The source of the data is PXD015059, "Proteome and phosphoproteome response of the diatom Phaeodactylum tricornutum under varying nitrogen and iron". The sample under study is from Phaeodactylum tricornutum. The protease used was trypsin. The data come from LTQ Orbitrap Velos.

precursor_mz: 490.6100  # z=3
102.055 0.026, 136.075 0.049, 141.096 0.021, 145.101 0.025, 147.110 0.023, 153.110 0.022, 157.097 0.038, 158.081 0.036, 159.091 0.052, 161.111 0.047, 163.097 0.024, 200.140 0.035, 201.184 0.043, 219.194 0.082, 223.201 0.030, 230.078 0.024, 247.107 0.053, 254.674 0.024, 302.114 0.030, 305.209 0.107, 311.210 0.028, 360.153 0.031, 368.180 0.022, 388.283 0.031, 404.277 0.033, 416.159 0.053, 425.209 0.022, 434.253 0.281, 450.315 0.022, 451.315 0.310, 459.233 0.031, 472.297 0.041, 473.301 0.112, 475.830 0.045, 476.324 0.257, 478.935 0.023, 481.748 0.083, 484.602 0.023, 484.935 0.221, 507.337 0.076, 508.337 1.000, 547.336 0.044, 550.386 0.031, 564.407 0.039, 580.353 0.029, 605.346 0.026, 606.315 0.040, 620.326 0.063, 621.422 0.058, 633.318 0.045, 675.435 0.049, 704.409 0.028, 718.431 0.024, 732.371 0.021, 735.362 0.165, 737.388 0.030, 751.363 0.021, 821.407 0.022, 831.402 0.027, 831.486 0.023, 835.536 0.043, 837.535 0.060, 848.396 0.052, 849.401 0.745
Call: (+304.21)-EWDNIGK(+304.21) - 99%
Formula: C52[13C]14H104N16[15N]2O19
Monoisotopic mass: 1468.8136 Da
Precursor mass error: -3.7 ppm
Share of listed intensity explained: 62%
Cleavages seen: 6 of 6
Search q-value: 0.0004
From protein: Uncharacterized protein (PTTT1_LOCUS36871, A0A8J9THU3)
Location: 17-23
Measured neutral mass: 1468.808 Da
Stretches of unproven order: none
Identified fragments: 102.055: imm E; 159.091: imm W; 230.078: int DN; 254.674: y2^2+; 302.114: int WD; 305.209: tag ion; 311.210: y3^2+; 434.253: b1; 451.315: y1; 484.602: parent-18^3+; 484.935: parent-17^3+; 508.337: y2; 620.326: b2; 621.422: y3; 718.431: y4-17; 735.362: b3; 821.407: a4; 831.402: b4-18; 849.401: b4